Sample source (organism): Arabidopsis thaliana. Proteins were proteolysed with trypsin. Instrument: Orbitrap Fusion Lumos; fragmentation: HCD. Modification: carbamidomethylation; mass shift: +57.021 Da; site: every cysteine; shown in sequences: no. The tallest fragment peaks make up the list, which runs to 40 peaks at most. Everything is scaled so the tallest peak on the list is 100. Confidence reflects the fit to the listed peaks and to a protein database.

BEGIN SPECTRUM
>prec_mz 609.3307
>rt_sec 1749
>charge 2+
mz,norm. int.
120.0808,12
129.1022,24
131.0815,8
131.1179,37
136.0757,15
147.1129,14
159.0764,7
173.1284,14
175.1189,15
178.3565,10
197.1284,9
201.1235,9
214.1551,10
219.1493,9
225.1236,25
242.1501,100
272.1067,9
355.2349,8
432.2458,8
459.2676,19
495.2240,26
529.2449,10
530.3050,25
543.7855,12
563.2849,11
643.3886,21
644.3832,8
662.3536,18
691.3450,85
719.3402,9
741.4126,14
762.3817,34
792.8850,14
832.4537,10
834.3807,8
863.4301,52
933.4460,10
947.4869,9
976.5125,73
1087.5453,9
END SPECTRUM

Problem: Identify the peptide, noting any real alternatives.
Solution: LQLTAPVCTSK
Match confidence: 0.99

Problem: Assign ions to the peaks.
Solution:
  129.1022 y1-H2O
  147.1129 y1
  197.1284 internal PV
  214.1551 a2
  225.1236 b2-NH3
  242.1501 b2
  355.2349 b3
  495.2240 y4
  543.7855 y10-H2O++
  691.3450 y6
  762.3817 y7
  863.4301 y8
  976.5125 y9
  1087.5453 y10-NH3

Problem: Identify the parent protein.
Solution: protein-synthesizing GTPase (At1g04170, A0A384KBB6), residues 420 to 430; the same sequence is also encoded elsewhere (other genes: 1).

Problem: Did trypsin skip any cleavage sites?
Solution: None.

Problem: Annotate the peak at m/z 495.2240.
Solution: m/z 495.2240 is identified as y4, representing the last 4 residues (CTSK), charge 1+.

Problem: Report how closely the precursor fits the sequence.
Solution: The error is -1.4 ppm, given a calculated m/z of 609.3316.